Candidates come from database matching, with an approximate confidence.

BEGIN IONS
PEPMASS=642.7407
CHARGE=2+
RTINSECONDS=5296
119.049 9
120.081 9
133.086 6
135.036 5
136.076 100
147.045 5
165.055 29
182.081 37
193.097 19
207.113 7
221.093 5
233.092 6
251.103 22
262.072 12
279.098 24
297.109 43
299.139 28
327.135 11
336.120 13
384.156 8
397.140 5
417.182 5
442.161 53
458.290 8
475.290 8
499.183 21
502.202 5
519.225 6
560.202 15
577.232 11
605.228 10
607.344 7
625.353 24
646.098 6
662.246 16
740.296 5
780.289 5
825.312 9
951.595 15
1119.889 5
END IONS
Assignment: YYDYYGYDY (prob. 99%)
Calculated mass: 1283.4659 Da | Intensity explained: 64% | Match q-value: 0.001 | Protein: Heterogeneous nuclear ribonucleoprotein Q (SYNCRIP, O60506) | Organism: Homo sapiens | Observed mass: 1283.467 Da
Peaks accounted for: y1 at 182.081, y2 at 297.109, b2 at 327.135, b3 at 442.161, b4 at 605.228, b6 at 825.312, y2-H2O at 279.098, y4-H2O at 499.183, y5-H2O at 662.246, a2 at 299.139, a4 at 577.232, internal-YG-CO at 193.097, internal-YG at 221.093, internal-GYD at 336.120, internal-YYG at 384.156, immonium Y at 136.076

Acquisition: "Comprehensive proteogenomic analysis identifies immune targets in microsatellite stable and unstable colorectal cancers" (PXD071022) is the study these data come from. The sample was sourced from Homo sapiens. Recorded for this sample: material: primary tumor tissue (colon); clinical group: mucinous adenocarcinoma; extract: HLA class I peptides (W6/32 immunoprecipitation). The experiment did not involve protease digestion of the sample. The mass spectrometer was Orbitrap Ascend.